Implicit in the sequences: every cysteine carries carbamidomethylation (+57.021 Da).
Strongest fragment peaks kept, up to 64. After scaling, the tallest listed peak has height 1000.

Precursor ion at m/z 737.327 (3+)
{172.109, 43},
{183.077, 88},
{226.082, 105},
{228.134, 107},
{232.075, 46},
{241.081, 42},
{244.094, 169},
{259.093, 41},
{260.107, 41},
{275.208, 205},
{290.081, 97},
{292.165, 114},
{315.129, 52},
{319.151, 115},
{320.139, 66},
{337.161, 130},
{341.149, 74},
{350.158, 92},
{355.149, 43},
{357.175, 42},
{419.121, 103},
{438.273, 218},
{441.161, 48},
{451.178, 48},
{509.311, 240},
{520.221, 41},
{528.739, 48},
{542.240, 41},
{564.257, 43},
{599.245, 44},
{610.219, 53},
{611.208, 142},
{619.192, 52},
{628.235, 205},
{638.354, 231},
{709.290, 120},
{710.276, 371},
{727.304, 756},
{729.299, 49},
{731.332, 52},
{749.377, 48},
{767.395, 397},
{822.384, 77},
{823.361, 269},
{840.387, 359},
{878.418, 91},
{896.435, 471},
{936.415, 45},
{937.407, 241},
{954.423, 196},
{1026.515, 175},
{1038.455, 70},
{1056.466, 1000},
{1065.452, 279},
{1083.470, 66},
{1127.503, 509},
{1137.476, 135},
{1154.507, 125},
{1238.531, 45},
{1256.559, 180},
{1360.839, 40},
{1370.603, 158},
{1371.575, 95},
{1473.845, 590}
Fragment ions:
  275.208 y2
  438.273 y3
  509.311 y4
  638.354 y5
  767.395 y6
  896.435 y7
  1056.466 y8
  528.739 y8^2
  1127.503 y9
  564.257 y9^2
  1256.559 y10
  1370.603 y11
  937.407 y15^2
  337.161 b3
  628.235 b5
  727.304 b6
  840.387 b7
  954.423 b8
  1083.470 b9
  542.240 b9^2
  1154.507 b10
  749.377 y6-H2O
  878.418 y7-H2O
  1038.455 y8-H2O
  520.221 y8-NH3^2
  1238.531 y10-H2O
  183.077 b2-NH3
  319.151 b3-H2O
  320.139 b3-NH3
  451.178 b4-NH3
  610.219 b5-H2O
  611.208 b5-NH3
  709.290 b6-H2O
  710.276 b6-NH3
  355.149 b6-H2O^2
  822.384 b7-H2O
  823.361 b7-NH3
  936.415 b8-H2O
  1065.452 b9-H2O
  1137.476 b10-NH3
  172.109 a2
  731.332 prec-H2O^3
  226.082 int. NE-H2O
  228.134 int. LN
  232.075 int. AC
  241.081 int. EE-H2O
  244.094 int. NE
  259.093 int. EE
  260.107 int. CV
  290.081 int. CE
  292.165 int. YK
  315.129 int. NEA
  357.175 int. LNE
  419.121 int. CEE
Hits:
  QAHMCVLNEACEEEAYKK (prob. 99%)
Mods: only the fixed ones | Elemental formula: C91H144N26O32S3 | Calculated monoisotopic mass: 2208.9602 Da | Cleavages seen: 13 of 17 | Protein match: 40S ribosomal protein S12 (BJF96_g9969, A0A2J8D1Z1) | Location: 62-79 | Species: Verticillium dahliae | Order taken from the database: Q1-H3, M4-C5

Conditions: The sample analysed here came from Verticillium dahliae JR2. Experimental condition: strain: JR2; material: mycelium; medium: potato dextrose medium; time: 72 h growth; extract: GFP-Trap affinity pull-down. The protease here was trypsin. The peptides were measured on Q Exactive HF. The peak lists were processed by MaxQuant, which moves fragments of known charge to their 1+ m/z.